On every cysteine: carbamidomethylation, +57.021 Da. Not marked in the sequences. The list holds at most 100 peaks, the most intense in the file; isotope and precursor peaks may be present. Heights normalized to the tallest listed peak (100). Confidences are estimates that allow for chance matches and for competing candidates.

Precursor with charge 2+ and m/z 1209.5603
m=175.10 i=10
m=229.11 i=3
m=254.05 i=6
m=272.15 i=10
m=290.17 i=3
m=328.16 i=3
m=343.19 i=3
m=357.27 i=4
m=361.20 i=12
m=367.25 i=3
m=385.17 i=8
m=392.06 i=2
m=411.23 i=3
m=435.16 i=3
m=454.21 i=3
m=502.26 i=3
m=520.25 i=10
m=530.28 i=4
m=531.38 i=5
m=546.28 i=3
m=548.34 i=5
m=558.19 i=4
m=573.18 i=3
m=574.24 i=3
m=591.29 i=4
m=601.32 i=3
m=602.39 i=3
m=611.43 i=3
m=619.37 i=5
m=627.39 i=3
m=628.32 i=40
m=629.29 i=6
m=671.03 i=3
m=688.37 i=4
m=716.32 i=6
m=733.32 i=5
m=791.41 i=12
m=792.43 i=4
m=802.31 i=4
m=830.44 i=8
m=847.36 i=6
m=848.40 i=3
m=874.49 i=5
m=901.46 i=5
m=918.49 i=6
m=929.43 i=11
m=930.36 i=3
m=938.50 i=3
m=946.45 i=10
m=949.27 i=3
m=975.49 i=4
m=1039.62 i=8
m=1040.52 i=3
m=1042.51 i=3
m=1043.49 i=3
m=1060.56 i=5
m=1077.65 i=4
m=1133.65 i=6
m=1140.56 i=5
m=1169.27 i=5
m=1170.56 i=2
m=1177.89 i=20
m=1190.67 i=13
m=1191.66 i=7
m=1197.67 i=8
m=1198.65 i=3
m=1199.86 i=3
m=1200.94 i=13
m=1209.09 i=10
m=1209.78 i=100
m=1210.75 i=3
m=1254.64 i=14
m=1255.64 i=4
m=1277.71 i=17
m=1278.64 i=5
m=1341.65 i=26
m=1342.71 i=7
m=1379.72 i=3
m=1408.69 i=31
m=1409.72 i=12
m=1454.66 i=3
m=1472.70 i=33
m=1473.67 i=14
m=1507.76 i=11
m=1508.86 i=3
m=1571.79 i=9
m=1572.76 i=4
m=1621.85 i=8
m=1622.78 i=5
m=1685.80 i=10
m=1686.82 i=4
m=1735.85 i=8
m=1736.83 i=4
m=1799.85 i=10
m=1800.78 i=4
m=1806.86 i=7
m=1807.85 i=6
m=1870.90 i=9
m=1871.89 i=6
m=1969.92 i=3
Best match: [Formyl]-KDLYANNVMSGGTTM[Oxidation]YPGIADR
ID confidence: 0.65
Could also be: K[Formyl]DLYANNVMSGGTTM[Oxidation]YPGIADR [0.25]
Too few site-determining ions to place the modification firmly.
Protein: Actin, alpha skeletal muscle (ACTA1, P68133) | Location: 293-314 | Neutral mass: 2417.106 Da
Fragment annotation (first sequence): y1+ 175.10; b2-H2O+ 254.05; b2+ 272.15; y2+ 290.17; y3-H2O+ 343.19; a3+ 357.27; y3+ 361.20; b3-H2O+ 367.25; b3+ 385.17; a4+ 520.25; b4-H2O+ 530.28; y5+ 531.38; b4+ 548.34; a5+ 591.29; b5-H2O+ 601.32; b5+ 619.37; y6+ 628.32; y6+ iso1 629.29; b6-NH3+ 716.32; b6+ 733.32; y7+ 791.41; y7+ iso1 792.43; b7-NH3+ 830.44; b7+ 847.36; b7+ iso1 848.40; a8+ 918.49; b8-NH3+ 929.43; b8-NH3+ iso1 930.36; y8+ 938.50; b8+ 946.45; y9+ 1039.62; y9+ iso1 1040.52; b9-NH3+ 1060.56; b9+ 1077.65; y10+ 1140.56; y11+ 1197.67; y11+ iso1 1198.65; parent-H2O++ 1200.94; y12+ 1254.64; y12+ iso1 1255.64; b12+ 1278.64; y13+ 1341.65; y13+ iso1 1342.71; b13+ 1379.72; y14-H2O+ 1454.66; y14+ 1472.70; y14+ iso1 1473.67; y15+ 1571.79; y15+ iso1 1572.76; y16+ 1685.80; y16+ iso1 1686.82; y17+ 1799.85; y17+ iso1 1800.78; y18+ 1870.90; y18+ iso1 1871.89

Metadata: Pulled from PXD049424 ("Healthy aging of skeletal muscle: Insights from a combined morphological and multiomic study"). Species: Homo sapiens. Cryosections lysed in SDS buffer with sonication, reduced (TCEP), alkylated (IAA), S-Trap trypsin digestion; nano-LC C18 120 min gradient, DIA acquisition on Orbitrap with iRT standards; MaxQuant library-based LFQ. Sample conditions: material: skeletal muscle biopsy; clinical group: healthy (no neuromuscular disorder); extract: whole tissue protein lysate, tryptic digest. Peptides were produced with trypsin as the protease. The fragmentation method was HCD, and the measurements were made on Orbitrap Fusion Lumos. Fragment tolerance: 0.5 m/z.